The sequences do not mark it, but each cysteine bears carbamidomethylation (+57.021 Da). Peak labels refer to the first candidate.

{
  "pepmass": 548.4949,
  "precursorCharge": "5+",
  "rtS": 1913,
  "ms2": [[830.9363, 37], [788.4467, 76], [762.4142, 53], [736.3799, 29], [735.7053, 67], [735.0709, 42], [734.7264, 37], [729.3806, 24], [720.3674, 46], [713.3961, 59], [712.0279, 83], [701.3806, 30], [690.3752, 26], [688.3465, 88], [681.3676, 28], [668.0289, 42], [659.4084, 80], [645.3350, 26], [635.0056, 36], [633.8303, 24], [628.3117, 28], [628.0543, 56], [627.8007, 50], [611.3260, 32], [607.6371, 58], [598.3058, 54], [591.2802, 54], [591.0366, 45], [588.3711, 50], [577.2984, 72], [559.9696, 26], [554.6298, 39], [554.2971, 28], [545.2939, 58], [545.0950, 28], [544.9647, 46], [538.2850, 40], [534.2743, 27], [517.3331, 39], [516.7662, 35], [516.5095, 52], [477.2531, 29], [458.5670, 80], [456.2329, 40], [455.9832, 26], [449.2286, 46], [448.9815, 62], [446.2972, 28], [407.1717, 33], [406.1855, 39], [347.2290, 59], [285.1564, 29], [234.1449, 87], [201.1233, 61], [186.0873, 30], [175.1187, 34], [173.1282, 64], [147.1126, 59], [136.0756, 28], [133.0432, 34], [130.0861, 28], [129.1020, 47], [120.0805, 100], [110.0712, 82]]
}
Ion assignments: 147.11: y1; 234.14: y2; 347.23: y3; 446.30: y4; 517.33: y5; 588.37: y6; 659.41: y7; 788.45: y8; 611.33: y17 3+; 635.01: y18 3+; 668.03: y19 3+; 734.73: y21 3+; 186.09: b2; 559.97: b16 3+; 129.10: y1-H2O; 130.09: y1-NH3; 406.19: b4-H2O; 407.17: b4-NH3; 720.37: b7-NH3; 762.41: b15-NH3 2+; 830.94: b16-NH3 2+; 545.10: parent-NH3 5+; 110.07: H immonium; 133.04: C(cam) immonium; 545.29: parent-NH3 5+ iso1
Peptide candidates:
1. QGTHITVVAHSRPVGHCLEAAAVLSK: 0.99
Mods: only the fixed ones | Chemical formula: C118H196N38O35S | Theoretical neutral mass: 2737.4446 Da | Mass error: -2.4 ppm | Intensity explained: 39% | Protein: Pyruvate dehydrogenase E1 component subunit beta, mitochondrial (Pdhb, Q9D051) | Protein positions: 233-258 | Organism: Mus musculus | Observed mass: 2737.438 Da | Order not shown by the fragments: Q1-G2, T3-I5, T6-V7, H10-H16, C17-L18

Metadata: The study covers Homo sapiens and Mus musculus. The sample: strain: C57BL/6; material: cerebellum; genotype: wild type; extract: whole tissue lysate (8 M urea); method: Orbitrap Exploris 480. Enzyme used for proteolysis: trypsin. Which fragmentation method? HCD.